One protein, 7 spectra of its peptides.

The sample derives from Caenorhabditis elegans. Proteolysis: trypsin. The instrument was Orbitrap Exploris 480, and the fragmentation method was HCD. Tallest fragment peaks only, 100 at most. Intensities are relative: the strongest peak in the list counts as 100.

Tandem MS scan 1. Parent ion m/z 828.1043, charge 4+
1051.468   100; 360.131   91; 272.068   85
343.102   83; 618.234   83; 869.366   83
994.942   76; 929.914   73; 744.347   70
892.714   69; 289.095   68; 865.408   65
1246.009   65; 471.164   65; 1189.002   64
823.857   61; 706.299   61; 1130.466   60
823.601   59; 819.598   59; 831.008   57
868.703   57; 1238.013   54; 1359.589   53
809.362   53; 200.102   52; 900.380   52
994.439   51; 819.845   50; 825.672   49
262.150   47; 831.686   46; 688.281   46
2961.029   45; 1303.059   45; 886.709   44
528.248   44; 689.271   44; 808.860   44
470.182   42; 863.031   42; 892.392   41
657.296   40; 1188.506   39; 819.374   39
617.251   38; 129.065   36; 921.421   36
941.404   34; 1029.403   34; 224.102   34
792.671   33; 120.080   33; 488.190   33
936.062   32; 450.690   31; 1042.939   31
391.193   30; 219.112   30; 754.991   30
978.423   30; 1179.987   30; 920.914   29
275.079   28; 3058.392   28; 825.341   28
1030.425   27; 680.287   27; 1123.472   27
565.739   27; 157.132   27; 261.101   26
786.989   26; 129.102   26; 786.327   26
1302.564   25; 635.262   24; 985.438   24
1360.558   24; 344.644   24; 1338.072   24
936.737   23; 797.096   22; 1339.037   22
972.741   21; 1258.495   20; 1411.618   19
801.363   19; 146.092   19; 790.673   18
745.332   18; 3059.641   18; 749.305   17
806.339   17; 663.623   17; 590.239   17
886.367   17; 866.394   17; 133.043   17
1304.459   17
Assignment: QC[Carbamidomethyl]AQFALDNC[Carbamidomethyl]NEELEKTQTENEEHESR
Chance of being right: 0.99
Explained peaks:
- 1051.468: y17^2
- 360.131: b3
- 272.068: b2-17
- 343.102: b3-17
- 618.234: b5-17
- 994.942: y16^2 13C
- 929.914: y15^2
- 744.347: y12^2
- 289.095: b2
- 865.408: y14^2
- 1246.009: y20^2
- 471.164: b4-17
- 1189.002: y19^2 13C
- 823.857: precursor-17^4
- 706.299: b6
- 1130.466: y9
- 823.601: precursor-18^4
- 831.008: y20^3
- 868.703: y21^3
- 1359.589: y11
- 809.362: y13^2 13C
- 200.102: int(AQ)
- 900.380: y7
- 994.439: y16^2
- 262.150: y2
- 688.281: b6-18
- 1303.059: y21^2 13C
- 528.248: y4
- 689.271: b6-17
- 808.860: y13^2
- 470.182: b4-18
- 892.392: y22^3
- 657.296: y5
- 1188.506: y19^2
- 819.374: b7
- 617.251: b5-18
- 921.421: y15-17^2
- 941.404: y23^3
- 1029.403: y8
- 792.671: y19^3
- 120.080: immonium F
- 488.190: b4
- 450.690: y7^2
- 1042.939: y17-17^2
- 391.193: y3
- 219.112: int(FA)
- 1179.987: y19-17^2
- 920.914: y15-18^2
- 275.079: int(NC[Carbamidomethyl])
- 1030.425: b9-18
- 680.287: y11^2
- 565.739: y9^2
- 261.101: a2
- 786.327: y6
- 1302.564: y21^2
- 635.262: b5
- 985.438: y16-18^2
- 1338.072: y22^2
- 1411.618: y23^2
- 801.363: b7-18
- 133.043: immonium C(cam)

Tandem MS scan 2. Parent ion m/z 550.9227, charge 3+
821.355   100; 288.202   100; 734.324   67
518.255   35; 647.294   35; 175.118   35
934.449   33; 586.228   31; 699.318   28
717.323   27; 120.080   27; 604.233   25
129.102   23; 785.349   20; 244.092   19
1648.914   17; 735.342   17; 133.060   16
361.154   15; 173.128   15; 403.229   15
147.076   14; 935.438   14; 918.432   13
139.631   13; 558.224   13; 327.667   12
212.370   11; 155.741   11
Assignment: DQC[Carbamidomethyl]SLLLSSEDDLR
Chance of being right: 0.90
Explained peaks:
- 821.355: y7
- 288.202: y2
- 734.324: y6
- 518.255: y4
- 647.294: y5
- 175.118: y1
- 934.449: y8
- 586.228: b5-18
- 699.318: b6-18
- 717.323: b6
- 604.233: b5
- 244.092: b2
- 361.154: int(C[Carbamidomethyl]SL)
- 403.229: y3

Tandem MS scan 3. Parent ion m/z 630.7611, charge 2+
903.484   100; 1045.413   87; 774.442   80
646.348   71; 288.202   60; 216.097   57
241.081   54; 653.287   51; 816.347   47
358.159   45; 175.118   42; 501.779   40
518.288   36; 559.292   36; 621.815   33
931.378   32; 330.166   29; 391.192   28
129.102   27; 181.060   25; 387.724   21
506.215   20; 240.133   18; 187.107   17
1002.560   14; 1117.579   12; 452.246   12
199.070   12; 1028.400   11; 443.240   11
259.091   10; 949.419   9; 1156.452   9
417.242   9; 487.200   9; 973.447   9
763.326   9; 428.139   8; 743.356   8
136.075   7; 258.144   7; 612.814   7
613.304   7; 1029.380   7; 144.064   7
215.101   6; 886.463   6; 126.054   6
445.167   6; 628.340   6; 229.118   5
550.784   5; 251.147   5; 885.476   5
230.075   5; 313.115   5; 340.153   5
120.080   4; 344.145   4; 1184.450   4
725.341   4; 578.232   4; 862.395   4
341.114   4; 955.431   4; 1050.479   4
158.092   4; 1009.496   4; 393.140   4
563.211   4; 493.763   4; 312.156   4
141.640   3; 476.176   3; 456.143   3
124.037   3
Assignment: SQNDYFDSER
Chance of being right: 0.99
Explained peaks:
- 1045.413: y8
- 216.097: b2
- 653.287: y5
- 816.347: y6
- 175.118: y1
- 931.378: y7
- 391.192: y3
- 506.215: y4
- 199.070: b2-17
- 1028.400: y8-17
- 1156.452: y9-17
- 428.139: b4-17
- 136.075: immonium Y
- 445.167: b4
- 313.115: b3-17
- 120.080: immonium F
- 578.232: y9-18^2
- 158.092: y1-17
- 393.140: int(NDY)

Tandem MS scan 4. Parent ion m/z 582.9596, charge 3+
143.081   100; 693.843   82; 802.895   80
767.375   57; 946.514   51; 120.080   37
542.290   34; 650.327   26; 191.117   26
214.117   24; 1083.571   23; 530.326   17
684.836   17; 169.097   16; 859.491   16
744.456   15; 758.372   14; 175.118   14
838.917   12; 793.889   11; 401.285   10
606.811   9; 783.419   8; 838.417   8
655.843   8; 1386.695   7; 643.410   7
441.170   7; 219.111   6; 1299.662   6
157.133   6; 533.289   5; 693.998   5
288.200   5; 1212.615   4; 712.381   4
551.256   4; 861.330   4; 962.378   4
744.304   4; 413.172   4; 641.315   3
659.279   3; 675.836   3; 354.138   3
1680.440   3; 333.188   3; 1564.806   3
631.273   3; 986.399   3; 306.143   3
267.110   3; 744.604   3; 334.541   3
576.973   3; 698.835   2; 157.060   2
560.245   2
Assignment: AAAFSSEHSDTIELLR
Chance of being right: 0.99
Explained peaks:
- 143.081: b2
- 693.843: y12^2
- 802.895: y14^2
- 767.375: y13^2
- 946.514: y8
- 120.080: immonium F
- 542.290: y9^2
- 650.327: y11^2
- 191.117: int(AF-28)
- 214.117: b3
- 1083.571: y9
- 530.326: y4
- 684.836: y12-18^2
- 859.491: y7
- 744.456: y6
- 758.372: y13-18^2
- 175.118: y1
- 838.917: y15^2 13C
- 793.889: y14-18^2
- 401.285: y3
- 606.811: y10^2
- 838.417: y15^2
- 643.410: y5
- 441.170: int(SSEH)
- 219.111: int(AF)
- 533.289: y9-18^2
- 288.200: y2
- 1212.615: y10
- 641.315: y11-18^2
- 354.138: int(SEH)
- 306.143: int(AFS)
- 267.110: int(EH)

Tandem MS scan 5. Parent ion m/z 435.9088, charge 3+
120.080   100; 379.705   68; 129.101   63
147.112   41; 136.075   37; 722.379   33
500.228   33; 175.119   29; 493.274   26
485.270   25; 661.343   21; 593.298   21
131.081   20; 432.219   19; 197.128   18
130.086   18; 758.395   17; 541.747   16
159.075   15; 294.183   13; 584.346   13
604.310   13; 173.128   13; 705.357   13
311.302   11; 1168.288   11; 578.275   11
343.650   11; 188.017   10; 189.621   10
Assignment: KINEVTQAQFK
Chance of being right: 0.99
Explained peaks:
- 120.080: immonium F
- 129.101: y1-18
- 147.112: y1
- 722.379: y6
- 493.274: y4
- 485.270: b4
- 130.086: y1-17
- 294.183: y2
- 584.346: b5
- 604.310: y5-17
- 705.357: y6-17

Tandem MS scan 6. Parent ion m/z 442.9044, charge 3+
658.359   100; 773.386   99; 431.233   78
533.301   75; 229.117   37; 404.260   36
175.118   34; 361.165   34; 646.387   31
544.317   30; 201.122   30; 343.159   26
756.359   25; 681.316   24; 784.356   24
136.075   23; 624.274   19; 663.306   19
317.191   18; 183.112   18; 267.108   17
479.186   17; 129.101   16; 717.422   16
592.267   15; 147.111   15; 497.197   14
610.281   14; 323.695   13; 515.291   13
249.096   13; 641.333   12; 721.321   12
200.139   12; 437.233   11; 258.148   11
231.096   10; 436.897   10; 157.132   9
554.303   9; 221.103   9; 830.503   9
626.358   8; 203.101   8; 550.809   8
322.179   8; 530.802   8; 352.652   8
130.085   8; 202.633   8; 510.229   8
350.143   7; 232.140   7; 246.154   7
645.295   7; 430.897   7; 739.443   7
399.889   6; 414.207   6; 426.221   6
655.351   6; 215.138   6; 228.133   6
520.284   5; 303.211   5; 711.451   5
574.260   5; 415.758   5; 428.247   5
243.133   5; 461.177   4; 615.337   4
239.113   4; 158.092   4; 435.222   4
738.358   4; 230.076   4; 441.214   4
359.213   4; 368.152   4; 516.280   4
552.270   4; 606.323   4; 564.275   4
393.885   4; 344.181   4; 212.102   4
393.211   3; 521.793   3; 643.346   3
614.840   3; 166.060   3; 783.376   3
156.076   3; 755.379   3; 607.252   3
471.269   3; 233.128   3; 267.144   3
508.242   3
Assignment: EHTELAIETKR
Chance of being right: 0.99
Explained peaks:
- 533.301: y4
- 404.260: y3
- 175.118: y1
- 646.387: y5
- 681.316: b6
- 663.306: b6-18
- 267.108: b2
- 479.186: b4-18
- 717.422: y6
- 592.267: b5-18
- 497.197: b4
- 610.281: b5
- 323.695: y5^2
- 515.291: y4-18
- 249.096: b2-18
- 437.233: precursor-17^3
- 258.148: y4-18^2
- 436.897: precursor-18^3
- 830.503: y7
- 530.802: y9^2
- 202.633: y3^2
- 350.143: b3-18
- 399.889: y10^3
- 303.211: y2
- 415.758: y7^2
- 239.113: a2
- 158.092: y1-17
- 359.213: y6^2
- 368.152: b3
- 516.280: y4-17
- 344.181: int(TEL)
- 521.793: y9-18^2
- 471.269: y8-18^2

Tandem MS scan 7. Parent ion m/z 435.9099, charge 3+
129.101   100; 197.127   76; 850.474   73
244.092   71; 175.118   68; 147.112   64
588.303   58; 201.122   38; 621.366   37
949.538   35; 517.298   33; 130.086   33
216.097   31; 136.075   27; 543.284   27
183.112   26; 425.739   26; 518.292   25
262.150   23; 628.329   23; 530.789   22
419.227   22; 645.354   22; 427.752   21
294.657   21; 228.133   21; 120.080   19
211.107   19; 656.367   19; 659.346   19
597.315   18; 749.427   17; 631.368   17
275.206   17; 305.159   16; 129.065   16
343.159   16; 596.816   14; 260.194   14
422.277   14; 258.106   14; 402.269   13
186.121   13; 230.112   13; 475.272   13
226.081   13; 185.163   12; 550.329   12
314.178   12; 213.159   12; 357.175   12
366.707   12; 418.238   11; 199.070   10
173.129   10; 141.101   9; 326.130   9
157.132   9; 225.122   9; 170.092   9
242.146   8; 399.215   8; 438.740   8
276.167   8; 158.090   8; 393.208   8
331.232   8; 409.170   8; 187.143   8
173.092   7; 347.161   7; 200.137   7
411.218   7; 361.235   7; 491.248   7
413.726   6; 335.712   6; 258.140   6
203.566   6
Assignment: INEVTQAQFKK
Chance of being right: 0.99
Explained peaks:
- 129.101: y1-18
- 850.474: y7
- 147.112: y1
- 588.303: y10-17^2
- 621.366: y5
- 949.538: y8
- 130.086: y1-17
- 425.739: y7^2
- 530.789: y9-18^2
- 228.133: b2
- 120.080: immonium F
- 211.107: b2-17
- 597.315: y10^2 13C
- 749.427: y6
- 275.206: y2
- 343.159: int(NEV)
- 596.816: y10^2
- 422.277: y3
- 475.272: y8^2
- 550.329: y4
- 357.175: b3
- 366.707: y6-17^2
- 200.137: a2

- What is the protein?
  Ectopic P granules protein 2 (epg-2, Q95XR4).

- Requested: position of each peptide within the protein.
  QCAQFALDNCNEELEKTQTENEEHESR (147-173), SQNDYFDSER (250-259), AAAFSSEHSDTIELLR (347-362), DQCSLLLSSEDDLR (488-501), KINEVTQAQFK (569-579), INEVTQAQFKK (570-580), EHTELAIETKR (633-643).

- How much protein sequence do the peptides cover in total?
  13% of the protein: 90 of 690 residues.